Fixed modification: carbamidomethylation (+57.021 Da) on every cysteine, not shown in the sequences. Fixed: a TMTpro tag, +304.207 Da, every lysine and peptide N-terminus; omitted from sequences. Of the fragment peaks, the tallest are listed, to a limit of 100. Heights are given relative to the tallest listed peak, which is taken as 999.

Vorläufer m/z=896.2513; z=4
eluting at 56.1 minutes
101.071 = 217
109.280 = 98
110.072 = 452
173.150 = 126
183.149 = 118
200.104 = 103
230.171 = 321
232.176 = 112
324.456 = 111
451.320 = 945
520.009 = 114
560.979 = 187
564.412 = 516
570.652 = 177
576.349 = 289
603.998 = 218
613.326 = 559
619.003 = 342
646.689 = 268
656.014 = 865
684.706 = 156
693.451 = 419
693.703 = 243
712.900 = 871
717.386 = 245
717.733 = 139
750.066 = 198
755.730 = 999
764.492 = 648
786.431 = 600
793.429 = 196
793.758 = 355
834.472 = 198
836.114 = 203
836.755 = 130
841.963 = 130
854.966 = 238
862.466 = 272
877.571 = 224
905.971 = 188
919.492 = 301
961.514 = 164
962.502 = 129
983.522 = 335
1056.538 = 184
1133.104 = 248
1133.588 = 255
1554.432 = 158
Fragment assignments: y1 = 451.32, y2 = 564.41, y3 = 693.45, y4 = 764.49, y5 = 877.57, b5²⁺ = 576.35, b8²⁺ = 712.90, b9²⁺ = 786.43, b10²⁺ = 854.97, b11²⁺ = 919.49, b11³⁺ = 613.33, b12²⁺ = 983.52, b12³⁺ = 656.01, b13³⁺ = 693.70, b14³⁺ = 717.39, b15²⁺ = 1133.10, b15³⁺ = 755.73, b16³⁺ = 793.43, b17³⁺ = 836.11, QA internal = 200.10, Imm-Q = 101.07, Imm-H = 110.07, b16³⁺ isotope = 793.76
Candidate sequences: {"KLEGDASDFHEQIADLQAQIAELK": "99%"}
Modified residues: only the fixed ones
Elemental formula: C140[13C]21H260N34[15N]6O50
Calculated monoisotopic mass: 3580.9559 Da
Precursor error: +5.6 ppm
Share of listed intensity explained: 69%
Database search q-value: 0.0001
Taxon: Mus musculus
Neutral mass: 3580.976 Da
Order not fixed by the main ion series: K1-D5, A6-D8, A18-Q19

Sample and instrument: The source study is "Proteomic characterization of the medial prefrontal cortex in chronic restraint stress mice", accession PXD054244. This one is from Mus musculus. Recorded for this sample: material: medial prefrontal cortex. Protease used: trypsin. What were the spectra measured on? Orbitrap Fusion Lumos.